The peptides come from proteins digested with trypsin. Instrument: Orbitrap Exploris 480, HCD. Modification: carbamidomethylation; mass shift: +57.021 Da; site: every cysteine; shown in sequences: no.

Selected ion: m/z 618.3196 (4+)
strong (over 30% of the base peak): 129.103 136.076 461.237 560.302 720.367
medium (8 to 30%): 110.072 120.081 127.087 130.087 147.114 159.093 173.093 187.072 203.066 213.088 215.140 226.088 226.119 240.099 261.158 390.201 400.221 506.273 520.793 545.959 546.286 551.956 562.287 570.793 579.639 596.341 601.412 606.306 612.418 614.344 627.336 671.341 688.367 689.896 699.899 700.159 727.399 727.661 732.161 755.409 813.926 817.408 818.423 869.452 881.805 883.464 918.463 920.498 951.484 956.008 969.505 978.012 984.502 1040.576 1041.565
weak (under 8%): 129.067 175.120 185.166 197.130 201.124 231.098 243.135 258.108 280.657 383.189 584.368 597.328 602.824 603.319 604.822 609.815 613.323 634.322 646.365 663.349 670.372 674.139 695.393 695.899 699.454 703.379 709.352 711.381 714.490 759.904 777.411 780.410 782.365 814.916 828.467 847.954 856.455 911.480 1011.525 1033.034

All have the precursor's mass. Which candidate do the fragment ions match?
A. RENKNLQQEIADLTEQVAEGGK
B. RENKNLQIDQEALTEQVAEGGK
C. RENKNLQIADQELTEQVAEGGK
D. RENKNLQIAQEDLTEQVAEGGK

A

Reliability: 0.99
Fragment assignments: y1 +K at 147.11; y3 +GG at 261.16; y4 +E at 390.20; y5 +A at 461.24; y6 +V at 560.30; y6 2+ at 280.66; y7 +Q at 688.37; y8 +E at 817.41; y9 +T at 918.46; b6 at 755.41; b7 +Q at 883.46; b8 +Q at 1011.53; b8 2+ at 506.27; b9 2+ +E at 570.79; b10 2+ +I at 627.34; b12 2+ +AD at 720.37; b14 3+ +LT at 551.96; y1-H2O at 129.10; y1-NH3 at 130.09; y7-NH3 at 671.34; b9-NH3 2+ at 562.29; b14-H2O 2+ at 818.42; internal-AEG-H2O at 240.10; internal-AEG at 258.11